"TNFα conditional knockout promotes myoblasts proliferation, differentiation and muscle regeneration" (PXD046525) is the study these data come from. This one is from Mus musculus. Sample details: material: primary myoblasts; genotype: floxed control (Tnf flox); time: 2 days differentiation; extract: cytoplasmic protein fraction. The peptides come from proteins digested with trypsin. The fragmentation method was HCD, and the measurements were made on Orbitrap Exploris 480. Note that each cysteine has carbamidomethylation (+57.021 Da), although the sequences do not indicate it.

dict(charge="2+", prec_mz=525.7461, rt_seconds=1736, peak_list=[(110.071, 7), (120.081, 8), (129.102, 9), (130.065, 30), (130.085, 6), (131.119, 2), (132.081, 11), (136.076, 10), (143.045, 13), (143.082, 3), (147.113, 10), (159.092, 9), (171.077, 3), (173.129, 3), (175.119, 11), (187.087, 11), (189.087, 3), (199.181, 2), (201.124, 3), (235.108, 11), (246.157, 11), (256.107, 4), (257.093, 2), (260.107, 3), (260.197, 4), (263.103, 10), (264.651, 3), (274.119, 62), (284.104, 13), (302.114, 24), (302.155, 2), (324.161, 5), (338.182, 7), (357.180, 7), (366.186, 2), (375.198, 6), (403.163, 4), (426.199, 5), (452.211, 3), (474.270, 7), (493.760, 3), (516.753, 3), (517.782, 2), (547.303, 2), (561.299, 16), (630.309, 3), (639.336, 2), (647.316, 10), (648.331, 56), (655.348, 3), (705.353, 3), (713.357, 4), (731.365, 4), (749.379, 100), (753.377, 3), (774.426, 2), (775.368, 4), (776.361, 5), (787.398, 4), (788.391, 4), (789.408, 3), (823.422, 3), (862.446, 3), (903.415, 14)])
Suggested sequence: DWTSSVEAR (high)
Calculated monoisotopic mass: 1049.4778 Da; Precursor mass error: -0.1 ppm; Matched intensity: 55%; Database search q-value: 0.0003; Source protein: 182 kDa tankyrase-1-binding protein (Tnks1bp1, P58871); Position in protein: 1219-1227; Measured neutral mass: 1049.478 Da; Order taken from the database: D1-W2
Peak assignments:
  175.12 y1
  246.16 y2
  375.20 y3
  474.27 y4
  561.30 y5
  648.33 y6
  749.38 y7
  302.11 b2
  403.16 b3
  731.37 y7-H2O
  366.19 y7-H2O(2+)
  284.10 b2-H2O
  274.12 a2
  171.08 int. TS-H2O
  189.09 int. TS
  159.09 immonium W